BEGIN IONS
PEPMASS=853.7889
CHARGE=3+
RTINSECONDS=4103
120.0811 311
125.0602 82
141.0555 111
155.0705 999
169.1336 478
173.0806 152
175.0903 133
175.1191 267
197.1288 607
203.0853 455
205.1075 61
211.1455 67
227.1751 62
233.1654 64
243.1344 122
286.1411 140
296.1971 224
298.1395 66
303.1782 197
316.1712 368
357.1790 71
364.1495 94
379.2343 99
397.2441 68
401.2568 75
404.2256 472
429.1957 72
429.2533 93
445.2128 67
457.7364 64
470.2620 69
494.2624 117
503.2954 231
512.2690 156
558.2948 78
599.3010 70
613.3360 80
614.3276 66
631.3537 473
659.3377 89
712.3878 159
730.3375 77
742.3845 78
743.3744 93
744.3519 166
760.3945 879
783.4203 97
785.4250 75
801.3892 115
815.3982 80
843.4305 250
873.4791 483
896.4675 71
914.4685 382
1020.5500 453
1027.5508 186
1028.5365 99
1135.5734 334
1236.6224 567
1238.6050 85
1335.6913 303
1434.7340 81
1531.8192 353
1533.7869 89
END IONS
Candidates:
* MALLEADVALPVVTDFIEQVTQR via the M+1 peak	near certain
Mods: none
Elemental formula: C114H188N28O36S
Explained intensity: 76%
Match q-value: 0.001
Protein: Signal recognition particle protein (ffh, A0A291IGD2)
Position in protein: 36-58
Marked peaks:
ion	m/z
y1	175.1191
y2	303.1782
y3	404.2256
y4	503.2954
y5	631.3537
y6	760.3945
y7	873.4791
y8	1020.5500
y9	1135.5734
y10	1236.6224
y11	1335.6913
y13	1531.8192
b2	203.0853
b3	316.1712
b4	429.2533
b5	558.2948
b8	843.4305
b9	914.4685
b10	1027.5508
y5-H2O	613.3360
y5-NH3	614.3276
y6-H2O	742.3845
y6-NH3	743.3744
y11-H2O^2	659.3377
a2	175.0903
a4	401.2568
int PV-CO	169.1336
int PV	197.1288
int LP	211.1455
int LL	227.1751
int LE	243.1344
int ADV	286.1411
int PVV	296.1971
int EQV	357.1790
int TDF	364.1495
int PVVT	397.2441
int LEAD	429.1957
int IEQV	470.2620
int PVVTD	512.2690
imm. F	120.0811

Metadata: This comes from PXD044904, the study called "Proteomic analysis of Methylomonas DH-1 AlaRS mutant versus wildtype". The sample was prepared from Methylomonas sp. Digestion enzyme: trypsin. The instrument in this experiment was Q Exactive Plus; ions were fragmented by HCD.